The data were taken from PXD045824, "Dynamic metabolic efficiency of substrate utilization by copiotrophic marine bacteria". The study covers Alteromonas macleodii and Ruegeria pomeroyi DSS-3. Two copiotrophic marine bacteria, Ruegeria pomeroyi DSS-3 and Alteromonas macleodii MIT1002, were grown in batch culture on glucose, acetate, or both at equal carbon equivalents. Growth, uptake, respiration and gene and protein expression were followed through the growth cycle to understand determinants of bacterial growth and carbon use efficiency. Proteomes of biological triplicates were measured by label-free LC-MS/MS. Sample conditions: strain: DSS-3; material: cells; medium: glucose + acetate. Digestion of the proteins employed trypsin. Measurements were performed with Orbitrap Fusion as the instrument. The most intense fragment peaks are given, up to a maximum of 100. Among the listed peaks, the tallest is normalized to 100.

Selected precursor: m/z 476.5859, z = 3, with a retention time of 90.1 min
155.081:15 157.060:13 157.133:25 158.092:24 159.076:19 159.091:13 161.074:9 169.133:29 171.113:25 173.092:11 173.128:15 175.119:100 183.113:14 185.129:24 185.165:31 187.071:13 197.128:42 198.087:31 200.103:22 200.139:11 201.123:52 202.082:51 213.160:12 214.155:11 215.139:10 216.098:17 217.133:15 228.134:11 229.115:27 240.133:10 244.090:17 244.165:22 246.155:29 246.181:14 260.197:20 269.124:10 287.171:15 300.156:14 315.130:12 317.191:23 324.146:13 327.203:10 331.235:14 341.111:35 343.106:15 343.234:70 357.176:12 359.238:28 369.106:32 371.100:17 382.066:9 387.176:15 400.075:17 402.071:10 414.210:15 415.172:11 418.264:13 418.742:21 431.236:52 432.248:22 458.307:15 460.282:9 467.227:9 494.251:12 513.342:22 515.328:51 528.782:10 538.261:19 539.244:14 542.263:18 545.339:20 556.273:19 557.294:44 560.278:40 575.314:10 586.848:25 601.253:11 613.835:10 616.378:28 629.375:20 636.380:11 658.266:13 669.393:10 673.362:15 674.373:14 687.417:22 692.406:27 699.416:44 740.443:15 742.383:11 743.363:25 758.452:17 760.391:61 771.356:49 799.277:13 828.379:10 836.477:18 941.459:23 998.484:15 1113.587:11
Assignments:
  159.091 imm. W
  202.082 b3
  246.181 y2
  343.234 y3
  418.742 y7 2+
  513.342 y5
  528.782 y9 2+
  557.294 y10 2+
  613.835 y11 2+
  699.416 y6
  836.477 y7
  1113.587 y10
Candidates, best first:
* SGGLGGYHWGLPVK (prob. 99%)
Calculated mass: 1426.7357 Da
Precursor mass error: +0.1 ppm
Share of listed intensity explained: 15%
Protein's organism: Ruegeria pomeroyi